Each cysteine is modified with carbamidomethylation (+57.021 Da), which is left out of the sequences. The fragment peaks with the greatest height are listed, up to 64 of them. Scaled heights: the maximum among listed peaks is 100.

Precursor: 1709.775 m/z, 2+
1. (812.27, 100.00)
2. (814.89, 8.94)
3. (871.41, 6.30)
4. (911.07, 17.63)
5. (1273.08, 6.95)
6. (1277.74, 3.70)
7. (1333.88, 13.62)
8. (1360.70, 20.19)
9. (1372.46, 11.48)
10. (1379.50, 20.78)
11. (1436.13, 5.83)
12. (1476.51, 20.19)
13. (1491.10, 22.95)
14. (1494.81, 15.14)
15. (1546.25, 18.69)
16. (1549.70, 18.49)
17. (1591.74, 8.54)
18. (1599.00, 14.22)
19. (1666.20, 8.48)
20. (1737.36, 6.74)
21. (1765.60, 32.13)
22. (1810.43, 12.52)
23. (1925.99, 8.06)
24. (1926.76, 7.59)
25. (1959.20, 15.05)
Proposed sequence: [-17.0265]-QLSQATAAATNHTTDNGVGPEEESVDPNQYYK - uncertain, 60%; or none of these - uncertain, 40%
Peak identities:
* 812.27 = y6
* 1379.50 = b14
* 1476.51 = b15-H2O
* 1494.81 = b15
* 1810.43 = y16
* 1591.74 = b16-NH3

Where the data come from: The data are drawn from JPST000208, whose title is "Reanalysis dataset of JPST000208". Sample organism: Homo sapiens. Sample conditions: material: cultured cells; health: colorectal cancer; mixed cell lines: SW480 (non-metastatic) and SW620 (metastatic). Proteins were cut into peptides with trypsin. These spectra were measured on LTQ Orbitrap Velos. Fragments were measured at unit resolution, so match them within 0.5 m/z.